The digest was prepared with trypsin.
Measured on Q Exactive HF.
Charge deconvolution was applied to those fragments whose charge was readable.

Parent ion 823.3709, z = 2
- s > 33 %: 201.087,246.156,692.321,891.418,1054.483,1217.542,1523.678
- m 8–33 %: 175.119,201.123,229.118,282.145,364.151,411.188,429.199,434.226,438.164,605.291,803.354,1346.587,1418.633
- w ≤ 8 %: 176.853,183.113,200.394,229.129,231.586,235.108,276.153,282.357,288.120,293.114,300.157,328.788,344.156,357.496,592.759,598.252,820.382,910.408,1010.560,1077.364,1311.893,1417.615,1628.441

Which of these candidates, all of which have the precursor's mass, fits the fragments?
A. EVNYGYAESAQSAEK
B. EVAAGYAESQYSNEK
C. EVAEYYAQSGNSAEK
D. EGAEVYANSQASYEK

Choose C, EVAEYYAQSGNSAEK.

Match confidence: 99%
Ion assignments:
- 201.087: internal AE
- 201.123: a2
- 229.118: b2
- 235.108: internal YA
- 276.153: y2
- 282.145: b3-H2O
- 288.120: internal SAE
- 293.114: internal EY
- 300.157: b3
- 344.156: internal AQSG
- 364.151: internal AEY
- 411.188: b4-H2O
- 429.199: b4
- 434.226: y4
- 605.291: y6
- 692.321: y7
- 803.354: y8-NH3
- 820.382: y8
- 891.418: y9
- 1054.483: y10
- 1217.542: y11
- 1346.587: y12
- 1417.615: y13